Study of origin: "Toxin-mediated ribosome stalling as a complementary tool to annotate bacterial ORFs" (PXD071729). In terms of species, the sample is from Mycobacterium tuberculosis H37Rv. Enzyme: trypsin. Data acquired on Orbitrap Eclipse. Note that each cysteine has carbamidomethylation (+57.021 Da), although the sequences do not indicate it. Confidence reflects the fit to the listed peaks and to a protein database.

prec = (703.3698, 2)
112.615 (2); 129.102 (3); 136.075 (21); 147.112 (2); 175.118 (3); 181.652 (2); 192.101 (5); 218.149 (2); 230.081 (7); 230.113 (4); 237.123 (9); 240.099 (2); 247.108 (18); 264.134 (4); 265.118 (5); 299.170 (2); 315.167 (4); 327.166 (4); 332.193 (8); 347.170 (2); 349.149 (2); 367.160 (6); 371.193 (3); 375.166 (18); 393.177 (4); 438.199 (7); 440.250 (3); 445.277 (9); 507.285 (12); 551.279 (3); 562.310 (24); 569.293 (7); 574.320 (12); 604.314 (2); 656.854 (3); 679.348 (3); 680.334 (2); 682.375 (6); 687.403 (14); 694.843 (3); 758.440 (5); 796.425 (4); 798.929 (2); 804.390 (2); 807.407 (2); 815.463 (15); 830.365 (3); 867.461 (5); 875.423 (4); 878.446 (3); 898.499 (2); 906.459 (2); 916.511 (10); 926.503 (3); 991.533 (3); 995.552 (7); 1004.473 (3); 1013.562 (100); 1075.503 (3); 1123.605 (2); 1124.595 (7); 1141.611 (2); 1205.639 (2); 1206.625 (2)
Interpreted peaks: y(1) (147.112) | y(2) (218.149) | y(3) (332.193) | y(4) (445.277) | y(5) (574.320) | y(6) (687.403) | y(7) (758.440) | y(8) (815.463) | y(9) (916.511) | y(10) (1013.562) | y(10)^2+ (507.285) | y(11) (1141.611) | b(2) (265.118) | b(3) (393.177) | y(1)-H2O (129.102) | y(3)-NH3 (315.167) | y(9)-H2O (898.499) | y(10)-H2O (995.552) | y(11)-H2O (1123.605) | y(11)-NH3 (1124.595) | y(11)-H2O^2+ (562.310) | b(2)-H2O (247.108) | b(3)-H2O (375.166) | a(2) (237.123) | int. TQ (230.113) | int. INA (299.170) | int. TQP (327.166) | int. GAIE (371.193) | int. PTGAI (440.250) | int. PTGAIE (569.293) | imm. Y (136.075)
Sequence: YTQPTGAIEINAK, probability 99%
Molecular formula: C62H100N16O21
Calculated mass: 1404.7249 Da
Precursor error: +0.1 ppm
Matched intensity: 76%
Bonds covered: 11 of 12
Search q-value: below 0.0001
Protein: Conserved protein (Rv2314c, P71898)
Taxon: Mycobacterium tuberculosis
Neutral mass: 1404.725 Da
Order not fixed by the main ion series: Y1-T2
Likely co-fragmented peptide: AKDVLAQYAAQAR [z=2] - y(1) (175.118) | y(6) (679.348) | y(7) (807.407) | y(8) (878.446) | y(9) (991.533)